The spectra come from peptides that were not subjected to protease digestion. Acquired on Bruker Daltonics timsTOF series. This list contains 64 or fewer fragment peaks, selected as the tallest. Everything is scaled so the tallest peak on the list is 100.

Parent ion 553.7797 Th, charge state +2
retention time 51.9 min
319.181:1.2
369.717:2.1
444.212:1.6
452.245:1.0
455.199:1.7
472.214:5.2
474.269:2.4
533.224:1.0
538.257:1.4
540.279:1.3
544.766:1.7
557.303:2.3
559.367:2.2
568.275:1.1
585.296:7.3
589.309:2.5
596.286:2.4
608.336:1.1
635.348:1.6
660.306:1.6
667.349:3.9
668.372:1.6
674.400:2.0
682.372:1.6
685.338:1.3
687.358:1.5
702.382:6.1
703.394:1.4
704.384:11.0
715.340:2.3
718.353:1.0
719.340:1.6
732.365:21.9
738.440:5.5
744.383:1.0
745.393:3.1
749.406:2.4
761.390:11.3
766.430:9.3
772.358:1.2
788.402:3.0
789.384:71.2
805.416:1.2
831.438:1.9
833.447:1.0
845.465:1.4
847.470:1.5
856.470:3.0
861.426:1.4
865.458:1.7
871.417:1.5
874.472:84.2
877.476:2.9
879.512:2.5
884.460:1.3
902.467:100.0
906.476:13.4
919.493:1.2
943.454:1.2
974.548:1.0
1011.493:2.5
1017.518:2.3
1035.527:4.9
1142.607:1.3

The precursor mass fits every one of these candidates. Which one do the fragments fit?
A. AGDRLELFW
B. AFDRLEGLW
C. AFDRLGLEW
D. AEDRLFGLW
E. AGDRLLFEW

The peptide is AEDRLFGLW (D). Matched b and y fragment ions: 2 for A, 4 for B, 2 for C, 8 for D and 2 for E.

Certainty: very high, 99%
Annotation: 635.35 -> y5 | 906.48 -> y7 | 1035.53 -> y8 | 472.21 -> b4 | 585.30 -> b5 | 732.37 -> b6 | 789.38 -> b7 | 902.47 -> b8 | 1017.52 -> y8-H2O | 568.28 -> b5-NH3 | 715.34 -> b6-NH3 | 772.36 -> b7-NH3 | 884.46 -> b8-H2O | 444.21 -> a4 | 557.30 -> a5 | 761.39 -> a7 | 874.47 -> a8